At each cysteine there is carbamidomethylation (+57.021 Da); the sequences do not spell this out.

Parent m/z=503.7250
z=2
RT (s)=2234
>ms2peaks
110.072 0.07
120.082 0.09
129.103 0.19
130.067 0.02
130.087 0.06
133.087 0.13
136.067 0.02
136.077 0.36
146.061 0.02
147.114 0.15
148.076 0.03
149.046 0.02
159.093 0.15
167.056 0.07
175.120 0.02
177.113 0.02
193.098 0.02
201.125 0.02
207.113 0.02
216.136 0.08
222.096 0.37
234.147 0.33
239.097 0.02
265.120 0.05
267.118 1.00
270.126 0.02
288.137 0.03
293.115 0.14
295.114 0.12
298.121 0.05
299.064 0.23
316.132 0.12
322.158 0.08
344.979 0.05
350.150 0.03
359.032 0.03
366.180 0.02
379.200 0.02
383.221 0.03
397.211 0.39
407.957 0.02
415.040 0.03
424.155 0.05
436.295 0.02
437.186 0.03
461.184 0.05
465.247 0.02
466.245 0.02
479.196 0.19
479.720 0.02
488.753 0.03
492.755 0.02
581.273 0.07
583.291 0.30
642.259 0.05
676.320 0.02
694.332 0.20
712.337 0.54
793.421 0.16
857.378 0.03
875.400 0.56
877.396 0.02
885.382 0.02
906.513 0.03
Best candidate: MYEWYSK [0.99]
Mods: none
Chemical formula: C48H63N9O13S
Theoretical neutral mass: 1005.4266 Da
Matched intensity: 72%
Cleavages seen: 6 of 6
Protein's organism: Homo sapiens
Precursor neutral mass: 1005.435 Da
Order not fixed by the main ion series: none
Explained peaks:
- 267.12: a2
- 875.40: y6
- 712.34: y5
- 397.21: y3
- 136.08: imm(Y)
- 234.15: y2
- 583.29: y4
- 479.20: int YEW
- 129.10: y1-H2O
- 159.09: imm(W)
- 147.11: y1
- 293.12: int YE
- 295.11: b2
- 316.13: int EW
- 216.14: y2-H2O
- 322.16: int WY-CO
- 130.09: y1-NH3
- 298.12: int EW-H2O
- 461.18: int YEW-H2O
- 642.26: int YEWY
- 265.12: int YE-CO
- 424.16: b3
- 437.19: int WYS
- 288.14: int EW-CO
- 350.15: int WY
- 379.20: y3-H2O

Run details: The analysed material came from Homo sapiens. Fragmentation method: HCD.